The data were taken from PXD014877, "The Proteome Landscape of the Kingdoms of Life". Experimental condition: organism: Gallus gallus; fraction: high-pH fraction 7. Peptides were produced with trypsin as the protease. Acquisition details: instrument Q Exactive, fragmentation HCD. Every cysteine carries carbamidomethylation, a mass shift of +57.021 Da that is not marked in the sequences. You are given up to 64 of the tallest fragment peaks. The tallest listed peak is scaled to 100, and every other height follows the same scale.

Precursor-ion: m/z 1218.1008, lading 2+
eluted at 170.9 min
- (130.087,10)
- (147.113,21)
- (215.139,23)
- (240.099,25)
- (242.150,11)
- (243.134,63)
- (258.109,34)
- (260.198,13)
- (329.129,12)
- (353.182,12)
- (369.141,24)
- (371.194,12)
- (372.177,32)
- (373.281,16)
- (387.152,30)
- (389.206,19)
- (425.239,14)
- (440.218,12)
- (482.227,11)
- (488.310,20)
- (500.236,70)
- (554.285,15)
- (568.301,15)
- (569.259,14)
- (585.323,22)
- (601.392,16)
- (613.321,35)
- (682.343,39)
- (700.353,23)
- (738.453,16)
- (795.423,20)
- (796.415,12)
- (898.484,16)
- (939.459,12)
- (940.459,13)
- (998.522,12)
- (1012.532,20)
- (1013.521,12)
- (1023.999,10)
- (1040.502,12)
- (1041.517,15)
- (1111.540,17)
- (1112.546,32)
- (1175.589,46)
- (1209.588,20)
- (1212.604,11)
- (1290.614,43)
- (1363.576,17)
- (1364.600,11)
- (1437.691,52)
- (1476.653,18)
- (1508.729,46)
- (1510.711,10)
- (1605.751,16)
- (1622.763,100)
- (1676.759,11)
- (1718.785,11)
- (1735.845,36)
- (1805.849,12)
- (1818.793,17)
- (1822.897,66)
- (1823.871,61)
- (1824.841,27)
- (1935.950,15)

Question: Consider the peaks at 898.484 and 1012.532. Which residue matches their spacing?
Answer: That is a gap of 114.048, so it matches asparagine (N) (residue mass 114.043).

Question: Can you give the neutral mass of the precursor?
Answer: With 1.00728 as the proton mass, (m/z − 1.00728) × 2 = 2434.187 Da.

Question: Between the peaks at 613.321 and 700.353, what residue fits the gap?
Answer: Taking the difference yields 87.032, in agreement with serine (S), residue mass 87.032.

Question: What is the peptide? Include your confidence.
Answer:
* LEEQLSINAFDYNCHLDLIK, 99%

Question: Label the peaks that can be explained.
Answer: 147.113 -> y1+, 260.198 -> y2+, 373.281 -> y3+, 488.310 -> y4+, 601.392 -> y5+, 738.453 -> y6+, 898.484 -> y7+, 1012.532 -> y8+, 1175.589 -> y9+, 1290.614 -> y10+, 1437.691 -> y11+, 1508.729 -> y12+, 1622.763 -> y13+, 1735.845 -> y14+, 1822.897 -> y15+, 1935.950 -> y16+, 243.134 -> b2+, 372.177 -> b3+, 500.236 -> b4+, 613.321 -> b5+, 700.353 -> b6+, 998.522 -> b9+, 130.087 -> y1-NH3+, 1605.751 -> y13-NH3+, 1805.849 -> y15-NH3+, 1023.999 -> y17-NH3++, 482.227 -> b4-H2O+, 682.343 -> b6-H2O+, 795.423 -> b7-H2O+, 796.415 -> b7-NH3+, 215.139 -> a2+, 585.323 -> a5+, 1209.588 -> precursor-NH3++, 240.099 -> internal EQ-H2O, 242.150 -> internal QL, 258.109 -> internal EQ, 353.182 -> internal EQL-H2O, 369.141 -> internal EEQ-H2O, 371.194 -> internal EQL, 387.152 -> internal EEQ

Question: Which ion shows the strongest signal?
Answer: The annotation at m/z 1622.763 is y13+, which stands for the last 13 residues (NAFDYNCHLDLIK), charge 1+.

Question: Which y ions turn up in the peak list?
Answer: y1, y2, y3, y4, y5, y6, y7, y8, y9, y10, y11, y12, y13, y14, y15 and y16.

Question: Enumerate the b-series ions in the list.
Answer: b2, b3, b4, b5, b6 and b9.

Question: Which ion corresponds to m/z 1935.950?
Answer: The peak at m/z 1935.950 is assigned to y16+, which represents the last 16 residues (LSINAFDYNCHLDLIK), charge 1+.